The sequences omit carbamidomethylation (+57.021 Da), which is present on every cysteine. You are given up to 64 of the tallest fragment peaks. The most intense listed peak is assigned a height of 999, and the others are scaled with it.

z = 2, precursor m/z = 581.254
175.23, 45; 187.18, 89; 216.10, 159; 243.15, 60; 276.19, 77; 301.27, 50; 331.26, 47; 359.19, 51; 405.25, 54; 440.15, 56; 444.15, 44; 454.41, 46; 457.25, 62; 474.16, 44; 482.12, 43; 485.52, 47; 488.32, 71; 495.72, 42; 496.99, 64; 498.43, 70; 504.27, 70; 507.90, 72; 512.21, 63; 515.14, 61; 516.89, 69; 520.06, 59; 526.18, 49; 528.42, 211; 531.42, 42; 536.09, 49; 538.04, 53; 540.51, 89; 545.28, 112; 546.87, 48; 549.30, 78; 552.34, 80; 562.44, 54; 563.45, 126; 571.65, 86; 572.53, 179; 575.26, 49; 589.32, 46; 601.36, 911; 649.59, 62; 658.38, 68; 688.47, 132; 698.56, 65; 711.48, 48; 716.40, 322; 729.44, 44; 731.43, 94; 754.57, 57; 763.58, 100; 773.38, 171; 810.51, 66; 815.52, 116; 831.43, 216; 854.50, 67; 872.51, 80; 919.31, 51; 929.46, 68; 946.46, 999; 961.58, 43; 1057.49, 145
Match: SQDDDPVETR - 0.99
Modifications: none
Calculated monoisotopic mass: 1160.4946 Da
Share of listed intensity explained: 49%
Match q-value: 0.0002
Fragment annotation:
175.23, 45 = y1; 187.18, 89 = ?; 216.10, 159 = b2; 243.15, 60 = ?; 276.19, 77 = y2; 301.27, 50 = y5^2; 331.26, 47 = b3; 359.19, 51 = ?; 405.25, 54 = y3; 440.15, 56 = ?; 444.15, 44 = ?; 454.41, 46 = ?; 457.25, 62 = ?; 474.16, 44 = ?; 482.12, 43 = ?; 485.52, 47 = ?; 488.32, 71 = ?; 495.72, 42 = ?; 496.99, 64 = ?; 498.43, 70 = ?; 504.27, 70 = y4; 507.90, 72 = ?; 512.21, 63 = ?; 515.14, 61 = ?; 516.89, 69 = ?; 520.06, 59 = ?; 526.18, 49 = ?; 528.42, 211 = ?; 531.42, 42 = ?; 536.09, 49 = ?; 538.04, 53 = ?; 540.51, 89 = ?; 545.28, 112 = ?; 546.87, 48 = ?; 549.30, 78 = ?; 552.34, 80 = ?; 562.44, 54 = ?; 563.45, 126 = ?; 571.65, 86 = ?; 572.53, 179 = prec-H2O^2; 575.26, 49 = ?; 589.32, 46 = ?; 601.36, 911 = y5; 649.59, 62 = ?; 658.38, 68 = b6; 688.47, 132 = ?; 698.56, 65 = ?; 711.48, 48 = ?; 716.40, 322 = y6; 729.44, 44 = ?; 731.43, 94 = ?; 754.57, 57 = ?; 763.58, 100 = ?; 773.38, 171 = ?; 810.51, 66 = ?; 815.52, 116 = ?; 831.43, 216 = y7; 854.50, 67 = ?; 872.51, 80 = ?; 919.31, 51 = ?; 929.46, 68 = y8-NH3; 946.46, 999 = y8; 961.58, 43 = ?; 1057.49, 145 = y9-NH3

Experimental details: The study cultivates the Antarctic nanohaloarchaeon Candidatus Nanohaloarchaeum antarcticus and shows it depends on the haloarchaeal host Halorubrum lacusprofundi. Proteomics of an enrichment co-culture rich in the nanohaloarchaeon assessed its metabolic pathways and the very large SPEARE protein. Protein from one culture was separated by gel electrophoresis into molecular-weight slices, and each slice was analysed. Sample details: run type: fraction series; organism: Candidatus Nanohaloarchaeum antarcticus with Halorubrum lacusprofundi (enrichment co-culture); material: cells (whole cell protein extract); extract: SDS-PAGE gel slice, in-gel trypsin digest; fraction: gel slice 95-175 kDa. The protein sample was treated with trypsin for digestion. These spectra were measured on Orbitrap Fusion Lumos. Fragment masses are of low resolution, good to about 0.5 m/z.